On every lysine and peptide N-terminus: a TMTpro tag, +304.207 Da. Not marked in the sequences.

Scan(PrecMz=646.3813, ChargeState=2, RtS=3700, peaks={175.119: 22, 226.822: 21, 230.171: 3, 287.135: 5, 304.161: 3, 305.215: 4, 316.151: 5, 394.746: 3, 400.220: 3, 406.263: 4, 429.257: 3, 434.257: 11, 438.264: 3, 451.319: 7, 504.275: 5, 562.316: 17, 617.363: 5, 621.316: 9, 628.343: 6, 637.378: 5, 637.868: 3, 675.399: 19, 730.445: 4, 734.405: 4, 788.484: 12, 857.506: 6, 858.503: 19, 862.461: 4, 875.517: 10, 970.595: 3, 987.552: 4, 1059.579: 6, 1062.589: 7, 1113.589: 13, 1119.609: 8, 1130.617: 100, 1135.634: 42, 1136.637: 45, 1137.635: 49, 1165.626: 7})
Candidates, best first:
1. EQILSLER (99%)
Modifications: only the fixed ones
Theoretical neutral mass: 1290.7468 Da
Precursor mass error: +1.0 ppm
Matched intensity: 31%
Backbone bonds with an ion: 7 of 7
Protein match: DNA ligase (ligA, Q6MRL9)
Position in protein: 500-507
Species: Bdellovibrio bacteriovorus
Measured neutral mass: 1290.748 Da
Fragment ions: y1 (175.119) | y2-NH3 (287.135) | y2 (304.161) | whole tag (305.215) | y3-NH3 (400.220) | a1 (406.263) | b1 (434.257) | y4 (504.275) | b2 (562.316) | y5 (617.363) | prec-H2O++ (637.378) | prec-NH3++ (637.868) | b3 (675.399) | y6 (730.445) | b4 (788.484) | b5-H2O (857.506) | y7 (858.503) | b5 (875.517) | b6-H2O (970.595)

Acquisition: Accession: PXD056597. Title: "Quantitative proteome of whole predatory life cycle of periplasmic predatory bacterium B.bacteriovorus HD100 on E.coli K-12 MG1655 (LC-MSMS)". The sample was prepared from Bdellovibrio bacteriovorus HD100. The proteins underwent trypsin digestion. Spectra from Orbitrap Fusion Lumos.